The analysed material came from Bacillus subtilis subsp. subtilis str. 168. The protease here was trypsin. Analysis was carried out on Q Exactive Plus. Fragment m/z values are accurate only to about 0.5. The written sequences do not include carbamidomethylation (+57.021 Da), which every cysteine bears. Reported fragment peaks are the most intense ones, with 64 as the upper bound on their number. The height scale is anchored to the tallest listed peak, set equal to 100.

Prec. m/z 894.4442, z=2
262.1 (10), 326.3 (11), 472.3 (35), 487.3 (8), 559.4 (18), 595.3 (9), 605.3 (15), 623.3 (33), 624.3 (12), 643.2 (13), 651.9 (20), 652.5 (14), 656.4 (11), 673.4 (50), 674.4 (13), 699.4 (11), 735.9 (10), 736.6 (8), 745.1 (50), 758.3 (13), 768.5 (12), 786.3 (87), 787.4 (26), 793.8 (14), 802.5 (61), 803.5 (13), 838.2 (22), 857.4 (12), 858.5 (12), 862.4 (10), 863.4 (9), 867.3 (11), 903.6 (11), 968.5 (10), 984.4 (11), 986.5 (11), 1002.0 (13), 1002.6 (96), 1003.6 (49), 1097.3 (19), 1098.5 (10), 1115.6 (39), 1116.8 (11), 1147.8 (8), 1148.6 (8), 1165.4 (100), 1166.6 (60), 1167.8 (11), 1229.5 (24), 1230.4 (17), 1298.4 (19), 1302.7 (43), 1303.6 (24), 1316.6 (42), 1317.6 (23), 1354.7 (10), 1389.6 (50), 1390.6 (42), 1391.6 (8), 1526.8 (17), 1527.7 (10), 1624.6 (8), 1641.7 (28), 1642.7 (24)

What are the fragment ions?
262.1: y2 +DK | 472.3: y4 +PI | 673.4: y6 +NS | 802.5: y7 +E | 903.6: y8 +T | 1002.6: y9 +V | 1165.4: y10 +Y | 1302.7: y11 +H | 651.9: y11++ | 1389.6: y12 +S | 745.1: y13++ +V | 623.3: b6 | 786.3: b7 +Y | 986.5: b9 +VT | 1115.6: b10 +E | 1229.5: b11 +N | 1316.6: b12 +S | 1526.8: b14 +PI | 1641.7: b15 +D | 605.3: b6-H2O | 768.5: b7-H2O | 867.3: b8-H2O | 968.5: b9-H2O | 1624.6: b15-NH3 | 595.3: a6 | 758.3: a7 | 857.4: a8 | 624.3: b6 M+1 | 674.4: y6 M+1 | 787.4: b7 M+1 | 803.5: y7 M+1 | 1003.6: y9 M+1 | 1116.8: b10 M+1 | 1166.6: y10 M+1 | 1230.4: b11 M+1 | 1303.6: y11 M+1 | 1317.6: b12 M+1 | 1390.6: y12 M+1 | 1527.7: b14 M+1 | 1642.7: b15 M+1

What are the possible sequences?
1) IADVSHYVTENSPIDK (near certain)